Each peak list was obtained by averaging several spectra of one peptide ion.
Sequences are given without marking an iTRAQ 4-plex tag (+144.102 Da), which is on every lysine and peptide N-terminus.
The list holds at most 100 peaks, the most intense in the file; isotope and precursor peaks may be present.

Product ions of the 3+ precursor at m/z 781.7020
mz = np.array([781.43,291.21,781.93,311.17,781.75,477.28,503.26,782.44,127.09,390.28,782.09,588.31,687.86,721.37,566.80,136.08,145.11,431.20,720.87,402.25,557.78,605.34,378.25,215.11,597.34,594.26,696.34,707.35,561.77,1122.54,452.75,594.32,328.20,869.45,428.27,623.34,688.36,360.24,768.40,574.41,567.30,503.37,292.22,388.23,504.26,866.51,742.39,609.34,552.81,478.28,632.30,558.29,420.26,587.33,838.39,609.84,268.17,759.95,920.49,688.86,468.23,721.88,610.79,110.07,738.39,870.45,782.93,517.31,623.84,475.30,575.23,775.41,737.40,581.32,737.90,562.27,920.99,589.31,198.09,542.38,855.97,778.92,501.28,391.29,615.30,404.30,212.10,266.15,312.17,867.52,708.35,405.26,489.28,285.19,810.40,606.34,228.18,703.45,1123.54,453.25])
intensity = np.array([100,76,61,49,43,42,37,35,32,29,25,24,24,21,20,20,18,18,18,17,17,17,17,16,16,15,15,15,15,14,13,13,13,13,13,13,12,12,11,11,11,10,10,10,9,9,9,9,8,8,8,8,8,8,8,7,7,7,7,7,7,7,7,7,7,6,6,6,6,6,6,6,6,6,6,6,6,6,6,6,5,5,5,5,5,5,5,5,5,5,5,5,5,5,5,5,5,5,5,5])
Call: NGDYLMYNNGLSDHQGEK
Match confidence: almost certain
Chemical formula: C94[13C]6H151N27[15N]2O34S | Bond coverage: 10 of 17 | Residues whose order the peaks leave open: N1-D3, Y7-N9, G10-D13
Peak labels:
291.21	y1
420.26	y2
477.28	y3
605.34	y4
742.39	y5
557.78	y9^2+
431.20	b3
594.26	b4
707.35	b5
838.39	b6
402.25	y2-H2O
587.33	y4-H2O
588.31	y4-NH3
810.40	a6
110.07	H immonium
136.08	Y immonium
145.11	whole tag
292.22	y1 isotope
478.28	y3 isotope
558.29	y9^2+ isotope
589.31	y4-NH3 isotope
606.34	y4 isotope
708.35	b5 isotope

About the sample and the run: The biological source of the sample is Plasmodium falciparum. Fragmentation: HCD.